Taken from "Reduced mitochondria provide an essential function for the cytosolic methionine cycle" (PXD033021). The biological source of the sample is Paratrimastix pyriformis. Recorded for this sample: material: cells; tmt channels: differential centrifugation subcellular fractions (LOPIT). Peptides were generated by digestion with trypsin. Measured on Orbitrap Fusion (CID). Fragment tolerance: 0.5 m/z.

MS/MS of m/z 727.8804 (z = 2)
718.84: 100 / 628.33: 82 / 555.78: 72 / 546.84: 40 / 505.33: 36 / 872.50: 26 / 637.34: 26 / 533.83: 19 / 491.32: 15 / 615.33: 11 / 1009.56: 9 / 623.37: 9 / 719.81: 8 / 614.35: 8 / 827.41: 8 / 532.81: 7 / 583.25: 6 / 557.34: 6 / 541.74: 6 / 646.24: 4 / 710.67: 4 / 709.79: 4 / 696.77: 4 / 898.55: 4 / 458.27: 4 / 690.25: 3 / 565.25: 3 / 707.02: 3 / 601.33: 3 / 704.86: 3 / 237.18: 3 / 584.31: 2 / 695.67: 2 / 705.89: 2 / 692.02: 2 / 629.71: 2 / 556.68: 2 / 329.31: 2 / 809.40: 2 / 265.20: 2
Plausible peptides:
1. (tmt)-VEVAPFHTYY (high)
Molecular formula: C68[13C]4H100N13[15N]O18
Mass error: +1.2 ppm
Bonds covered: 8 of 9
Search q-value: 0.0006
Protein match: Uncharacterized protein (PAPYR_6440, A0ABQ8UF94)
Position in protein: 270-279
Termini: one end was not made by the enzyme
Peak identities:
y4: 583.25
y6: 827.41
y7: 898.55
b1: 329.31
b2: 458.27
b3: 557.34
b4: 628.33
b6: 872.50
b7: 1009.56
b7++: 505.33
b8++: 555.78
b9++: 637.34
y4-H2O: 565.25
y6-H2O: 809.40
b8-H2O++: 546.84
parent-H2O++: 718.84
y4 iso1: 584.31